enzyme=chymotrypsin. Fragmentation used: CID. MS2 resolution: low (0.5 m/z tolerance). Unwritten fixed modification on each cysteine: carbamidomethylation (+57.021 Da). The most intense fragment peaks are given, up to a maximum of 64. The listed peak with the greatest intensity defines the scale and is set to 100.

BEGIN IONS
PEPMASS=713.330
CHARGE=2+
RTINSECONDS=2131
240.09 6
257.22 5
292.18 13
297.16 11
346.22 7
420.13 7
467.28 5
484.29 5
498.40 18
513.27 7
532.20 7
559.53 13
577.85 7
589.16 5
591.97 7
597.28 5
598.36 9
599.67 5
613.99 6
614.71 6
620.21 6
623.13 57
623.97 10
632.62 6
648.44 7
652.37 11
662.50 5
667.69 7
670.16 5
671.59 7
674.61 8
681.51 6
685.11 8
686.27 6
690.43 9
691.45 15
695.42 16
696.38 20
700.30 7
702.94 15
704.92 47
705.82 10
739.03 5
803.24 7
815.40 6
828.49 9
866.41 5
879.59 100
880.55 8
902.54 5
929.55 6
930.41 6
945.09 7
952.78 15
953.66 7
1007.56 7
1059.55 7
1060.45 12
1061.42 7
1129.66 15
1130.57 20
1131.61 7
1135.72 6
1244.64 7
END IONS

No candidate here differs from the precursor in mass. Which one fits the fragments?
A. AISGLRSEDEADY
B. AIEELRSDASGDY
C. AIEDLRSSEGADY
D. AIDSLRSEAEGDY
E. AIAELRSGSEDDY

A, peptide AISGLRSEDEADY. Matches among the b and y ions: 9 for A, 4 for B, 4 for C, 4 for D and 6 for E.

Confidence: confident
What each peak is:
* 297.16 = y2
* 828.49 = y7
* 577.85 = y10++
* 598.36 = b6
* 929.55 = b9
* 1129.66 = b11
* 1244.64 = b12
* 623.13 = b12++